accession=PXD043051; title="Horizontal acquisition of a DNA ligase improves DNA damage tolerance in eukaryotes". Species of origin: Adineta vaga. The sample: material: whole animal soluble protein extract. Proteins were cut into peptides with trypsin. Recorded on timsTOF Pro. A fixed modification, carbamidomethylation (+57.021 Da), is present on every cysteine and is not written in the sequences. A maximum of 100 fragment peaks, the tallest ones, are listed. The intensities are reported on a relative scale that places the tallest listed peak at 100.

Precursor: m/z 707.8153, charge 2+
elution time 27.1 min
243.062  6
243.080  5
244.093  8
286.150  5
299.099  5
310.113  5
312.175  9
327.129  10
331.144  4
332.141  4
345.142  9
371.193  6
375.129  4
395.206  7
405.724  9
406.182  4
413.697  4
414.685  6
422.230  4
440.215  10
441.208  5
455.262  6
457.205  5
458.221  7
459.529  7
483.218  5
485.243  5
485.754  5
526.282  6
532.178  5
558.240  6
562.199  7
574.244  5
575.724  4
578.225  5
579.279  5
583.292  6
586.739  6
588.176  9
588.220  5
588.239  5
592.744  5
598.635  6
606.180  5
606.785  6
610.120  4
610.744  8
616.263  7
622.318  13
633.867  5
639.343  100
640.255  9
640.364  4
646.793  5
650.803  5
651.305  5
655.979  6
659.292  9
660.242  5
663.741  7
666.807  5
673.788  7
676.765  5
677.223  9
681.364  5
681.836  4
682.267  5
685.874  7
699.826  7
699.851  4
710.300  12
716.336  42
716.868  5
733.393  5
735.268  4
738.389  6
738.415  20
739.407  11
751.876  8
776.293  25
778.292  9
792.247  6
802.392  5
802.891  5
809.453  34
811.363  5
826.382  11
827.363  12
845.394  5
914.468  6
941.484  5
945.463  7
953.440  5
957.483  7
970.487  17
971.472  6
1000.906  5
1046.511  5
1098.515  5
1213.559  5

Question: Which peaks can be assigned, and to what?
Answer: 312.175 [y2 +HR], 639.343 [y5 +PMV], 738.415 [y6 +V], 809.453 [y7 +A], 485.243 [y8^2 +C], 1098.515 [y9 +E], 606.785 [y11^2 +GG], 606.180 [b6], 677.223 [b7 +A], 776.293 [b8 +V], 622.318 [y5-NH3], 299.099 [b4-H2O], 588.176 [b6-H2O], 244.093 [GGE internal], 331.144 [CAV internal]

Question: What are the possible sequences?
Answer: {"DSGGECAVPMVHR": "99%"}

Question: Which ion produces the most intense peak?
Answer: The signal at m/z 639.343 is annotated y5: the last 5 residues (PMVHR), charge 1+.